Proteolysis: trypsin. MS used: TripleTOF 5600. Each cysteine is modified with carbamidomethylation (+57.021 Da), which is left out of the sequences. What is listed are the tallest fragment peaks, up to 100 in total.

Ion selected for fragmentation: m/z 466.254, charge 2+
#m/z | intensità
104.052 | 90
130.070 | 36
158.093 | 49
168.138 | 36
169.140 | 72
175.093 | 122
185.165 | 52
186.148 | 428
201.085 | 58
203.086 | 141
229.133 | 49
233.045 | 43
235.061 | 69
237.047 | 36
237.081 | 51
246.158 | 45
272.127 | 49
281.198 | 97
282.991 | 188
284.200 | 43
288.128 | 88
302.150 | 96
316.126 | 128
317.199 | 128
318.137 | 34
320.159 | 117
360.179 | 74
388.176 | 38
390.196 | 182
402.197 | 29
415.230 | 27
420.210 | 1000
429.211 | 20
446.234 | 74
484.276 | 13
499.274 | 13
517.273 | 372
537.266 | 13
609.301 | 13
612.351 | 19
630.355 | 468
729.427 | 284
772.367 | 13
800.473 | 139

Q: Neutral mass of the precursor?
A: The neutral mass is 930.493 Da, from (m/z − 1.00728) × 2.

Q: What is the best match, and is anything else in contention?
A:
  MAVLAEAAR, 0.99

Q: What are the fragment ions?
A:
| m/z | ion |
|---|---|
| 104.052 | Imm-M |
| 158.093 | y1-NH3 |
| 175.093 | a2 |
| 201.085 | int. AE |
| 203.086 | b2 |
| 229.133 | y2-NH3 |
| 246.158 | y2 |
| 284.200 | int. AVL |
| 302.150 | b3 |
| 317.199 | y3 |
| 415.230 | b4 |
| 429.211 | y4-NH3 |
| 446.234 | y4 |
| 517.273 | y5 |
| 612.351 | y6-H2O |
| 630.355 | y6 |
| 729.427 | y7 |
| 800.473 | y8 |

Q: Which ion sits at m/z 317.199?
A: The ion at m/z 317.199 is y3, corresponding to the last 3 residues (AAR), charge 1+.

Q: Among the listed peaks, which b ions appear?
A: b2, b3 and b4.

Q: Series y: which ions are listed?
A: y2, y3, y4, y5, y6, y7 and y8.